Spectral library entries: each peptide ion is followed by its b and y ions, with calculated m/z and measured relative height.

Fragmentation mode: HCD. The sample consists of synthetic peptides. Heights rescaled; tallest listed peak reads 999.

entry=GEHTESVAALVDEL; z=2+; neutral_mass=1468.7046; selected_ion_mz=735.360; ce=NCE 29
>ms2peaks
132.102 <90> y1+,
187.071 <20> b2+,
261.145 <120> y2+,
324.130 <30> b3+,
376.171 <150> y3+,
406.183 <100> b8++,
425.178 <40> b4+,
441.701 <310> b9++,
475.240 <90> y4+,
498.243 <300> b10++,
547.777 <60> b11++,
554.221 <60> b5+,
588.324 <40> y5+,
605.291 <50> b12++,
641.253 <60> b6+,
659.361 <20> y6+,
740.321 <190> b7+,
811.358 <330> b8+,
882.395 <999> b9+,
995.479 <819> b10+,
1094.548 <300> b11+,
1209.575 <150> b12+,
1338.617 <40> b13+

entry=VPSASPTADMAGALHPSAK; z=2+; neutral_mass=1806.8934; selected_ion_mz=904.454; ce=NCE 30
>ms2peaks
197.128 <220> b2+,
284.160 <70> b3+,
355.198 <80> b4+,
402.235 <989> y4+,
442.230 <360> b5+,
539.294 <100> y5+,
683.843 <190> y14++,
727.359 <110> y15++,
780.436 <110> y8+,
851.473 <190> y9+,
854.920 <549> y18++,
982.514 <240> y10+,
1097.541 <100> y11+,
1168.578 <100> y12+,
1269.626 <230> y13+,
1366.678 <999> y14+,
1406.673 <90> b15+,
1453.710 <130> y15+,
1611.780 <100> y17+

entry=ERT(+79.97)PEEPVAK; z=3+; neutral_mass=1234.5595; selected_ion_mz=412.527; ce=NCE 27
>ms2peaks
147.113 <170> y1+,
207.639 <400> y4++,
218.150 <470> y2+,
286.151 <100> b2+,
317.218 <140> y3+,
414.271 <999> y4+,
467.165 <70> b3+,
543.314 <210> y5+,
672.356 <60> y6+,
693.260 <140> b5+

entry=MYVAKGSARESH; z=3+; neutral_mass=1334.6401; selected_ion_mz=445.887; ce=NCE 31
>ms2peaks
156.077 <799> y1+,
243.109 <90> y2+,
295.111 <360> b2+,
372.175 <150> y7++,
394.180 <60> b3+,
436.223 <779> y8++,
471.741 <999> y9++,
521.275 <889> y10++,
599.290 <60> y5+,
602.807 <529> y11++,
686.322 <110> y6+,
743.343 <769> y7+,
871.438 <150> y8+,
942.475 <120> y9+

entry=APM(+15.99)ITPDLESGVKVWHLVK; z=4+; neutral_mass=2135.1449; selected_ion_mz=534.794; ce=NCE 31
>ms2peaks
147.113 <280> y1+,
169.097 <30> b2+,
246.181 <220> y2+,
261.162 <30> y6+++,
316.133 <120> b3+,
359.265 <120> y3+,
384.901 <150> y10+++,
429.217 <260> b4+,
455.287 <140> y7++,
496.324 <90> y4+,
504.821 <40> y8++,
530.264 <609> b5+,
533.332 <180> y9++,
536.303 <260> y14+++,
576.848 <999> y10++,
641.369 <549> y11++,
678.347 <310> b13++,
682.404 <210> y5+,
697.911 <230> y12++,
742.344 <519> b7+,
755.425 <200> y13++,
781.472 <150> y6+,
803.951 <190> y14++,
854.475 <80> y15++,
855.428 <130> b8+,
909.567 <140> y7+